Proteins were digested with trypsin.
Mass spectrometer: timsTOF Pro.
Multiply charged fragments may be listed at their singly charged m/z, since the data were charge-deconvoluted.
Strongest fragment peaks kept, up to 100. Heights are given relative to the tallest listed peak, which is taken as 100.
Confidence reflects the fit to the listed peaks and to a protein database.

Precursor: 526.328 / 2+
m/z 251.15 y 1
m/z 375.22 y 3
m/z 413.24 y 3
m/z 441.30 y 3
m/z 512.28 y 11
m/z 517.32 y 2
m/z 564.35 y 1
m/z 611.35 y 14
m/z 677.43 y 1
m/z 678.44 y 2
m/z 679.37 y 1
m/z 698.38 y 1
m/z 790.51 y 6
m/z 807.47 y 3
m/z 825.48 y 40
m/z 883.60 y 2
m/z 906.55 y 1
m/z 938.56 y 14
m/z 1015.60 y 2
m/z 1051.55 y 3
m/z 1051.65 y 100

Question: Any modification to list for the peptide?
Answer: Yes, it is modified: hydroxyisobutyrylation on K3.

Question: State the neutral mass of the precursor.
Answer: 1050.641 Da; that is (m/z − 1.00728) times 2.

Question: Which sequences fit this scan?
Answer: LIK(+86.04)VHLDK (90%)

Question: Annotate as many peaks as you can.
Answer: {"251.15": "internal-HL", "375.22": "y_3", "413.24": "y_6 2+", "441.30": "b_3", "512.28": "y_4", "517.32": "precursor-H2O 2+", "564.35": "internal-IK(+86.04)VH", "611.35": "y_5", "677.43": "b_5", "790.51": "b_6", "807.47": "y_6-H2O", "825.48": "y_6", "938.56": "y_7", "1051.65": "precursor"}

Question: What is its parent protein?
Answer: Small ribosomal subunit protein eS7 (Rps7, P62082), residues 153 to 160.

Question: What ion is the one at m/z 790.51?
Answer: You are looking at b_6 at m/z 790.51, which corresponds to the first 6 residues (LIKVHL), charge 1+.

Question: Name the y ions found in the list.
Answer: y3, y4, y5, y6 and y7.

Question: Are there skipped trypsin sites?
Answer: No.